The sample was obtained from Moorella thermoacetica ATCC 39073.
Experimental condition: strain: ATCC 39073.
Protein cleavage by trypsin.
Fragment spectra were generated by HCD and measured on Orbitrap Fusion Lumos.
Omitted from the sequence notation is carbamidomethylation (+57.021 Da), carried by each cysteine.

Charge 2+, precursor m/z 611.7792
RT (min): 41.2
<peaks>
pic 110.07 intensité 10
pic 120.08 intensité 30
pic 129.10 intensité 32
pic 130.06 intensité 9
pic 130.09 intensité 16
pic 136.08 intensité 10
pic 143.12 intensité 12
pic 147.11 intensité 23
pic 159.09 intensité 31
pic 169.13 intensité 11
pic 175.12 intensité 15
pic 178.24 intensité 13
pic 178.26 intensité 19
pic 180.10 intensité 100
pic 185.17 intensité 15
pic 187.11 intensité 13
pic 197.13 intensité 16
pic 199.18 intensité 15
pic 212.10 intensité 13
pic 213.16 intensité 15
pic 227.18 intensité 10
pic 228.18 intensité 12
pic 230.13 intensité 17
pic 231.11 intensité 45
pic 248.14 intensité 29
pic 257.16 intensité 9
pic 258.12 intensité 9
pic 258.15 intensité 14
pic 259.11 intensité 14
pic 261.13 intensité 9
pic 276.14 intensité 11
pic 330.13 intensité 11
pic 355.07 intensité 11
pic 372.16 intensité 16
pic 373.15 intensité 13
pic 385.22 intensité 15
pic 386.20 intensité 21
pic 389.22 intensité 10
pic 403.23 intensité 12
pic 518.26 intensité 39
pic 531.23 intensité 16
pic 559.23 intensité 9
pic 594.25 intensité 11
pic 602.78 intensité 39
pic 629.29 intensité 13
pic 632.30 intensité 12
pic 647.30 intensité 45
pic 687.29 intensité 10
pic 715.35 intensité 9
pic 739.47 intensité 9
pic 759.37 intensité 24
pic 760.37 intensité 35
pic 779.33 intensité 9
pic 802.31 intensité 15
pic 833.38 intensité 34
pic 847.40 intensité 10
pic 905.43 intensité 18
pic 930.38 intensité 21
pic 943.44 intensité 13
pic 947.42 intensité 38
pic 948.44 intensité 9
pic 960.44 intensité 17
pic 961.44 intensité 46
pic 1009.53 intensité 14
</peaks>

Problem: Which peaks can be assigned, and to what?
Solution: 147.11 (y1) | 403.23 (y3) | 518.26 (y4) | 647.30 (y5) | 833.38 (y6) | 947.42 (y7) | 276.14 (b2) | 129.10 (y1-H2O) | 130.09 (y1-NH3) | 257.16 (y2-H2O) | 385.22 (y3-H2O) | 386.20 (y3-NH3) | 629.29 (y5-H2O) | 258.12 (b2-H2O) | 259.11 (b2-NH3) | 372.16 (b3-H2O) | 373.15 (b3-NH3) | 559.23 (b4-NH3) | 687.29 (b5-H2O) | 802.31 (b6-H2O) | 930.38 (b7-H2O) | 248.14 (a2) | 602.78 (p-H2O 2+) | 120.08 (imm F) | 159.09 (imm W)

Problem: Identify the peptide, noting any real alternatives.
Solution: QFNWEDQQK
Probability: 99%
Runners-up: none found

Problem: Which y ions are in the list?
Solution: y1, y3, y4, y5, y6 and y7.